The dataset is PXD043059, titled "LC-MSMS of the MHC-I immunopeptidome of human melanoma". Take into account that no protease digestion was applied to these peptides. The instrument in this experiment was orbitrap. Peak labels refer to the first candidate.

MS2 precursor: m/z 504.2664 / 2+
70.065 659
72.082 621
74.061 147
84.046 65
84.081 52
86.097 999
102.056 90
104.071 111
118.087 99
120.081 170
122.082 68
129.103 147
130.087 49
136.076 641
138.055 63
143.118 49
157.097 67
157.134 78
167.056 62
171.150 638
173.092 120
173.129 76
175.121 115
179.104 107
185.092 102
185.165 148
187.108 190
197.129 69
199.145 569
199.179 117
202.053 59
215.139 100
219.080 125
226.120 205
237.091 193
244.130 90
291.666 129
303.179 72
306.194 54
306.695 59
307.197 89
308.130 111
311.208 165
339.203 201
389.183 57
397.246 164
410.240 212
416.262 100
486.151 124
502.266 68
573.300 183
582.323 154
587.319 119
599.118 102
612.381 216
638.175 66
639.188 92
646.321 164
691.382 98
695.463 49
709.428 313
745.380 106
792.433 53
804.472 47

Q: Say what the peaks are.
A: Imm-P = 70.065, Imm-V = 72.082, Imm-L/I = 86.097, Imm-Y = 136.076, a2 = 171.150, y2-CH4SO = 173.092, b2 = 199.145, y2-H2O = 219.080, PGA internal = 226.120, y2 = 237.091, y3-CH4SO = 244.130, y3 = 308.130, PGAI internal = 339.203, YPGA internal = 389.183, PGAIA internal = 410.240, y7-CH4SO = 582.323, b6 = 587.319, y7 = 646.321

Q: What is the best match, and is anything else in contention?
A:
#1 VVYPGAIAM[Oxidation]A | secure, 99%

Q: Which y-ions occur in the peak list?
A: y2, y3 and y7.

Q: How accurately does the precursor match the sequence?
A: theoretical_mz=504.2652; error=+2.5 ppm.

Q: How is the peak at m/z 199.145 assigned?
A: m/z 199.145 is b2: the first 2 residues (VV), charge 1+.

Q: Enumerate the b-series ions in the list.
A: b2 and b6.